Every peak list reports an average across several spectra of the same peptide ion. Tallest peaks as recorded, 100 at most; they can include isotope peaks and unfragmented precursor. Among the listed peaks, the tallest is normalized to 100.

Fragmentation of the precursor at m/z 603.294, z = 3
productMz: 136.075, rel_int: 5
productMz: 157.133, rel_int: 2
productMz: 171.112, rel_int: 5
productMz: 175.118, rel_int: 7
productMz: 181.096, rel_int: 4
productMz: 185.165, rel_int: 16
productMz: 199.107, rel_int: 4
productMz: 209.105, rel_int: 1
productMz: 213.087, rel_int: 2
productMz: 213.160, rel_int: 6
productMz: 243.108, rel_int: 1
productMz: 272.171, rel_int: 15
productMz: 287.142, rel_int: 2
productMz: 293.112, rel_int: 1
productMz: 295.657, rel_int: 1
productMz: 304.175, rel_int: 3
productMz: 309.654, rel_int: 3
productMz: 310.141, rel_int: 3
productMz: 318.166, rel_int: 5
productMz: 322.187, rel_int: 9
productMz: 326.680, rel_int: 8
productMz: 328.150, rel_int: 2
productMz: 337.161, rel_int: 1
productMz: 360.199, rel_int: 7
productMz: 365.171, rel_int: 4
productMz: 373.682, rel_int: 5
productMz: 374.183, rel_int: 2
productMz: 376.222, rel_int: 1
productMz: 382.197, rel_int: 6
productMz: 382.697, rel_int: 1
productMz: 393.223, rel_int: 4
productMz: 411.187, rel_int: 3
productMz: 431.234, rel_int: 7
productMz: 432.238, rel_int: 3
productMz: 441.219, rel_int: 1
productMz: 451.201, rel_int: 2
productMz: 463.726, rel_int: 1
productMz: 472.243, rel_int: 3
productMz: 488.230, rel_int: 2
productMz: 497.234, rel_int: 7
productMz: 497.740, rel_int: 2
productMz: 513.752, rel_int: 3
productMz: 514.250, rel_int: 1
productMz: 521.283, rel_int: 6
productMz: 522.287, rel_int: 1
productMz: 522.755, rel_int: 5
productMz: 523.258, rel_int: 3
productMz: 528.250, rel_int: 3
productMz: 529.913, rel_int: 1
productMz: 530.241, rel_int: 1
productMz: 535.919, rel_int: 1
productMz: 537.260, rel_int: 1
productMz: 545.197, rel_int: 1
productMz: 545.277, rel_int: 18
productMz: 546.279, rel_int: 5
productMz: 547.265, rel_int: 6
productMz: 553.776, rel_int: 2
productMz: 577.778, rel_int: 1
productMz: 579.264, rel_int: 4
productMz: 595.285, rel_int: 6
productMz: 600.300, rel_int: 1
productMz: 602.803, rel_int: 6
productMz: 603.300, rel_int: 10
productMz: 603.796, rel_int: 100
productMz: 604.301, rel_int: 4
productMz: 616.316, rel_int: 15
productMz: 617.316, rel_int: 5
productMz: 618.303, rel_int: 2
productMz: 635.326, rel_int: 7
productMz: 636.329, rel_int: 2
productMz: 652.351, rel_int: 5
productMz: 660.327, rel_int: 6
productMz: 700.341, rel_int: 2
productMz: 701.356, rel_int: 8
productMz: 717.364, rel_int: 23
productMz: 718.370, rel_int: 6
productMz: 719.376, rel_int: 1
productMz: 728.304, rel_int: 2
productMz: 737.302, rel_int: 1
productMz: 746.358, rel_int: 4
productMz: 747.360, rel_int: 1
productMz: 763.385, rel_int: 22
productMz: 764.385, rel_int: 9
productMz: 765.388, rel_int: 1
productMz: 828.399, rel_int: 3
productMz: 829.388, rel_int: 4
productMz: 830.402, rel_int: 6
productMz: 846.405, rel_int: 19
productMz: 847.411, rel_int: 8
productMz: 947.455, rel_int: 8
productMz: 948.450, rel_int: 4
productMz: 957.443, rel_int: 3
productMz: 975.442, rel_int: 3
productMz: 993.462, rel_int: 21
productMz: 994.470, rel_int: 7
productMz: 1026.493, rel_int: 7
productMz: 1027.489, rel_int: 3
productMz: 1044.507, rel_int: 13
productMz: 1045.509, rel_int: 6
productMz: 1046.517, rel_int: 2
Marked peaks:
175.118,y1+
360.199,y3+
431.234,y4+
545.277,y5+
616.316,y6+
717.364,y7+
846.405,y8+
947.455,y9+
1044.507,y10+
522.755,y10++
322.187,b3+
393.223,b4+
521.283,b5+
528.250,y5-NH3+
700.341,y7-NH3+
828.399,y8-H2O+
1026.493,y10-H2O+
513.752,y10-H2O++
577.778,y11-H2O++
304.175,b3-H2O+
618.303,b6-H2O+
309.654,b6-H2O++
746.358,b7-H2O+
373.682,b7-H2O++
157.133,a2+
603.300,p+++
171.112,PT-CO internal
181.096,PT-H2O internal
199.107,PT internal
209.105,HA internal
243.108,NAG internal
310.141,PTE-H2O internal
328.150,PTE internal
337.161,HAQ internal
374.183,b7-H2O++ M+1
432.238,y4+ M+1
514.250,y10-H2O++ M+1
522.287,b5+ M+1
523.258,y10++ M+1
546.279,y5+ M+1
617.316,y6+ M+1
718.370,y7+ M+1
719.376,y7+ M+2
747.360,b7-H2O+ M+1
847.411,y8+ M+1
948.450,y9+ M+1
1027.489,y10-H2O+ M+1
1045.509,y10+ M+1
1046.517,y10+ M+2
Peptide: ALHAQN(deam)QPTETANAGQR (0.75); ALHAQNQ(deam)PTETANAGQR (0.25)
The doubt is over which residue is modified.
Source protein: Selenocysteine-specific elongation factor (selB, P14081); Position in protein: 220-236

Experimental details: Sample organism: Escherichia coli. Fragmentation type: HCD.